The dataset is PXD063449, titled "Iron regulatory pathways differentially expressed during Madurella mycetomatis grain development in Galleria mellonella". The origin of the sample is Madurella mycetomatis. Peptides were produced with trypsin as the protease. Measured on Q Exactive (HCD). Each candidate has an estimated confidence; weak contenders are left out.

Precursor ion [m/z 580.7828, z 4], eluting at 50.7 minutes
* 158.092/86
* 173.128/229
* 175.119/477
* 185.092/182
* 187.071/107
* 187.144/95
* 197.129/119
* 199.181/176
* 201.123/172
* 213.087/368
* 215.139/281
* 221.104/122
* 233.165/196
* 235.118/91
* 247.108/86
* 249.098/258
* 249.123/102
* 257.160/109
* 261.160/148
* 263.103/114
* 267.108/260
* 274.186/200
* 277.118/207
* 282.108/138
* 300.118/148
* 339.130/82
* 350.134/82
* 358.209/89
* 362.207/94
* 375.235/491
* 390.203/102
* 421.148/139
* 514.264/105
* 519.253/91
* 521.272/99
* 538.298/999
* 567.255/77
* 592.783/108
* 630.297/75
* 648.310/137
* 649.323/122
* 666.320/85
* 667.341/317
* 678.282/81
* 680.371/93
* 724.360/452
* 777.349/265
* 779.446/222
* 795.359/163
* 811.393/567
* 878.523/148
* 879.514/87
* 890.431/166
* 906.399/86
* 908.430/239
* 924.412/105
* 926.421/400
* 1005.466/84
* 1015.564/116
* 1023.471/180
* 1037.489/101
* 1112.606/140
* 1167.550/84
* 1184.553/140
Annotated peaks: 158.092 [y1-NH3], 173.128 [int. TV-CO], 175.119 [y1], 185.092 [int. PD-CO], 187.071 [int. GE], 201.123 [int. TV], 213.087 [int. PD], 233.165 [int. IF-CO], 249.098 [b2-H2O], 249.123 [int. FE-CO], 257.160 [y2-NH3], 261.160 [int. IF], 267.108 [b2], 274.186 [y2], 277.118 [int. FE], 282.108 [int. PDS-H2O], 300.118 [int. PDS], 350.134 [int. GEY], 358.209 [y3-NH3], 375.235 [y3], 390.203 [int. EIF], 421.148 [b4-H2O], 519.253 [b9-H2O++], 521.272 [y4-NH3], 538.298 [y4], 567.255 [b5], 592.783 [b10++], 648.310 [b6-H2O], 649.323 [b11++], 666.320 [b6], 667.341 [y5], 724.360 [y6], 777.349 [b7-H2O], 795.359 [b7], 811.393 [y7], 890.431 [b8-H2O], 926.421 [y8], 1005.466 [y9-H2O], 1023.471 [y9], 1184.553 [b10]
Candidate sequences:
1. EHGDKVEIFEIPDSGEYTVR: 99%
Formula: C102H154N26O36
Bond coverage: 14 of 19
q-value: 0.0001
Protein match: Fatty acid synthase subunit alpha (MMYC01_208575, A0A175W1B6)
Residues: 1114-1133
Protein's organism: Madurella mycetomatis